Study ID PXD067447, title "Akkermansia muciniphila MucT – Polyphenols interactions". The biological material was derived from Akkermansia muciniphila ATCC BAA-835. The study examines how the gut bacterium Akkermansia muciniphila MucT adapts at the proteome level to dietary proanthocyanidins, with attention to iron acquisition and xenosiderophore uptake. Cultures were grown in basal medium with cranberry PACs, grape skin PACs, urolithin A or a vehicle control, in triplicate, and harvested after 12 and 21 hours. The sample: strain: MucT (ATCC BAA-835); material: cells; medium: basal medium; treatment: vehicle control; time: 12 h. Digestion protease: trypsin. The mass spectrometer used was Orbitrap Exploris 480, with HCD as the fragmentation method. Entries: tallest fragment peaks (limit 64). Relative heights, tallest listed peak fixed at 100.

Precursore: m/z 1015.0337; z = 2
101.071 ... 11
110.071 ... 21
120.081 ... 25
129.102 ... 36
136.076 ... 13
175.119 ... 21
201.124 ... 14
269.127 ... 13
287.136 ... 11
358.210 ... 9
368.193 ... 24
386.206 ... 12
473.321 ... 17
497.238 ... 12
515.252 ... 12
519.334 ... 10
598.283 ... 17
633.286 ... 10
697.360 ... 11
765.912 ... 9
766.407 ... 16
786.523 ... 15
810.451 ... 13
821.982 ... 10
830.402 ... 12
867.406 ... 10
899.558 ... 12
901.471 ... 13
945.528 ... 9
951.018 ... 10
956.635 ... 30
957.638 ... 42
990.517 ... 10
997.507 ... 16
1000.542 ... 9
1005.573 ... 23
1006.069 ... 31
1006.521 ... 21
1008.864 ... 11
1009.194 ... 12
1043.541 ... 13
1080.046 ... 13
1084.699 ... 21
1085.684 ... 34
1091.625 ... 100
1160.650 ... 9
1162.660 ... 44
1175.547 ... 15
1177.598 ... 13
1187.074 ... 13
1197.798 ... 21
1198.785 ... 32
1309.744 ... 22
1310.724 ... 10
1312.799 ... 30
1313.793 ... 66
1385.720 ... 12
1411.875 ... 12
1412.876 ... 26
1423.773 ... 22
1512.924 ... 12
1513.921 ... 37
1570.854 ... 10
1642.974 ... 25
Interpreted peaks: y4 519.334; y6 +YQ 810.451; y9 +PAL 1091.625; y10 +A 1162.660; y11 +F 1309.744; y12 +N 1423.773; y13 +F 1570.854; y16^2 +GSS 901.471; y17^2 +V 951.018; b9 867.406; y1-H2O 129.102; a2 101.071; prec-NH3^2 1006.521; imm. F 120.081; imm. Y 136.076
Best candidate: GAVGSSFNFAPALYQKLMK (prob. 0.99)
Formula: C94H145N23O25S | Matched intensity: 29% | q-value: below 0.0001 | Protein match: Dihydrodipicolinate synthetase (Amuc_1946, B2UNP3) | Location: 210-228 | Species: Akkermansia muciniphila | Neutral mass: 2028.053 Da | Residues the ladder does not order: G1-A2, G4-S6, P11-L13, Y14-Q15, K16-K19